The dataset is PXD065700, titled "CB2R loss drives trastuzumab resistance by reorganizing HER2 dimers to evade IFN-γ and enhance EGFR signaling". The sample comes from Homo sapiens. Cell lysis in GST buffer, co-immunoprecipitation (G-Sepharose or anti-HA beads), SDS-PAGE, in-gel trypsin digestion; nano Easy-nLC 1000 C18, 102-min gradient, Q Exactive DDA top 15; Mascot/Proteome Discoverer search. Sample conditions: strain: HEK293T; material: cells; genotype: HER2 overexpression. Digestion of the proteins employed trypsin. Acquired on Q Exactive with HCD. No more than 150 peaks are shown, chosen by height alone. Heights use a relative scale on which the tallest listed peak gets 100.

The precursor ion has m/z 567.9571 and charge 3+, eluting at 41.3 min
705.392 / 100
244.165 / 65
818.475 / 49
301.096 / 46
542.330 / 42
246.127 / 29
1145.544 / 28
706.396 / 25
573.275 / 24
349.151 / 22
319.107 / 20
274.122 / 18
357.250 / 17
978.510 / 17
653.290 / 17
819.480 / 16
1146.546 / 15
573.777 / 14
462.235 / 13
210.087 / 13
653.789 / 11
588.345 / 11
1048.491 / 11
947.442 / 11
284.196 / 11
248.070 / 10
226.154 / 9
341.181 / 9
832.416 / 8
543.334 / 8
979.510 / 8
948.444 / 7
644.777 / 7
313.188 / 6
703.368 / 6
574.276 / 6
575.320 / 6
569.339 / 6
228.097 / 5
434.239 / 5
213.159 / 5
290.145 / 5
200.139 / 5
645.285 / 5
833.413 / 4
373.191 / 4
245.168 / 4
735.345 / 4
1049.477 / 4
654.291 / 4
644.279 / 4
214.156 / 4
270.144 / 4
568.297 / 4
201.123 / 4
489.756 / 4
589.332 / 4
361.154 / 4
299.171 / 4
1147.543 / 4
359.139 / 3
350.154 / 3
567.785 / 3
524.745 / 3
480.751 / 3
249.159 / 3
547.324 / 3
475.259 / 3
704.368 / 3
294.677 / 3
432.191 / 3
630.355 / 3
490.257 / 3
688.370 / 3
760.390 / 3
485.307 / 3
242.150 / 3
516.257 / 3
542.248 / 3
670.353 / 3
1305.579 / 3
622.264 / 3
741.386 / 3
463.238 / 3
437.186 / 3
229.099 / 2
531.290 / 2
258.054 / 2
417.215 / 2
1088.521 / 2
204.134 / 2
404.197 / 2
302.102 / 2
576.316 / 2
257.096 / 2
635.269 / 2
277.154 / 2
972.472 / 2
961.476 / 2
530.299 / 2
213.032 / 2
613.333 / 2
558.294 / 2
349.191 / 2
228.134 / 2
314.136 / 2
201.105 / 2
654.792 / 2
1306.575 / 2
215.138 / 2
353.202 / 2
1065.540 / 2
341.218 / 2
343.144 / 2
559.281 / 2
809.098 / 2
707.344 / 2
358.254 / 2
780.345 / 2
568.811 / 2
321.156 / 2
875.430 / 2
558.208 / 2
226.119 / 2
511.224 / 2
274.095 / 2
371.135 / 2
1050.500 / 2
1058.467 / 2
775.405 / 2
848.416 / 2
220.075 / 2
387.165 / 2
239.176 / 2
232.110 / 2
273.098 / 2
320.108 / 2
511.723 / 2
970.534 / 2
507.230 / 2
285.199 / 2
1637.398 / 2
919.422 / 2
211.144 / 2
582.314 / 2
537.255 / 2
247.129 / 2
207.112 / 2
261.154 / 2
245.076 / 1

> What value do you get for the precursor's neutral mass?
The expression (m/z − 1.00728) × 3 evaluates to 1700.849 Da.

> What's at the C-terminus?
R, that is, arginine.

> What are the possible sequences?
AIVIC(+57.02)PTDEDLK(+57.02)DR
Assignment confidence: good

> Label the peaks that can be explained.
284.196	b3
285.199	b3+i
290.145	y2
294.677	y4²⁺
475.259	y3
524.745	y8²⁺
573.275	y9²⁺
573.777	y9²⁺+i
574.276	y9²⁺+2i
588.345	y4
644.279	y10-H2O²⁺
644.777	y10-NH3²⁺
653.290	y10²⁺
653.789	y10²⁺+i
654.291	y10²⁺+2i
654.792	y10²⁺+3i
703.368	y5
704.368	y5+i
832.416	y6
833.413	y6+i
947.442	y7
948.444	y7+i
1048.491	y8
1145.544	y9
1146.546	y9+i
1147.543	y9+2i
1305.579	y10
1306.575	y10+i

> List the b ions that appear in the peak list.
b3.

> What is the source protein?
Heterogeneous nuclear ribonucleoprotein U-like protein 1 (HNRNPUL1, Q9BUJ2), residues 528 to 541.